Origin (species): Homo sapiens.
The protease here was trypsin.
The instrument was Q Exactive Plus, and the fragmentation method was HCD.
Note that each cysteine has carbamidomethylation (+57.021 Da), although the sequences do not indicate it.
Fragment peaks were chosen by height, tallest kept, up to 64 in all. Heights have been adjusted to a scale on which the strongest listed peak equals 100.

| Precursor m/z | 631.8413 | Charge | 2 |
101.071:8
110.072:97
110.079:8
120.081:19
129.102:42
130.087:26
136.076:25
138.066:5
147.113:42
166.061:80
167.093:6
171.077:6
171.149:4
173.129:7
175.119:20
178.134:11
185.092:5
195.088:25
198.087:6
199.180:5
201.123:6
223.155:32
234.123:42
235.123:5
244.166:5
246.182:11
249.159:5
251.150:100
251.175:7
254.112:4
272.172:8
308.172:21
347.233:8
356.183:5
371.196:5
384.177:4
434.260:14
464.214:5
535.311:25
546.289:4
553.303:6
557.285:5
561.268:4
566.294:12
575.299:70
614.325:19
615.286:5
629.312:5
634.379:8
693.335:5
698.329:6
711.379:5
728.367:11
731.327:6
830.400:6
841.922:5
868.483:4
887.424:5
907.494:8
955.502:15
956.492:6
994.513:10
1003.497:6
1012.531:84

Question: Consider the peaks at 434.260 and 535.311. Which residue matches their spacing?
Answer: Gap 101.051: threonine (T), residue mass 101.048.

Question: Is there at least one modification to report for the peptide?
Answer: None.

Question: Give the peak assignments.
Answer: 147.11 y1 +K, 246.18 y2 +V, 347.23 y3 +T, 434.26 y4 +S, 535.31 y5 +T, 634.38 y6 +V, 868.48 y8 +SF, 955.50 y9 +S, 1012.53 y10 +G, 575.30 y11^2 +H, 251.15 b2 +IH, 308.17 b3 +G, 629.31 b6 +SSF, 728.37 b7 +V, 129.10 y1-H2O, 130.09 y1-NH3, 994.51 y10-H2O, 566.29 y11-H2O^2, 223.16 a2, 167.09 internal HG-CO, 173.13 internal VT-CO, 195.09 internal HG, 201.12 internal VT, 110.07 Imm-H, 120.08 Imm-F

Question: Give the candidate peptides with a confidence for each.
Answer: IHGSSFVTSTVK
P(correct): 0.99
Close rivals: none

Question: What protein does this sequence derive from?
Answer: YEATS domain-containing protein 2 (YEATS2, Q9ULM3), residues 541 to 552.

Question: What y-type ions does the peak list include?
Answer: y1, y2, y3, y4, y5, y6, y8, y9, y10 and y11.

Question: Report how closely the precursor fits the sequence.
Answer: Error +1.1 ppm vs. calculated m/z 631.8406.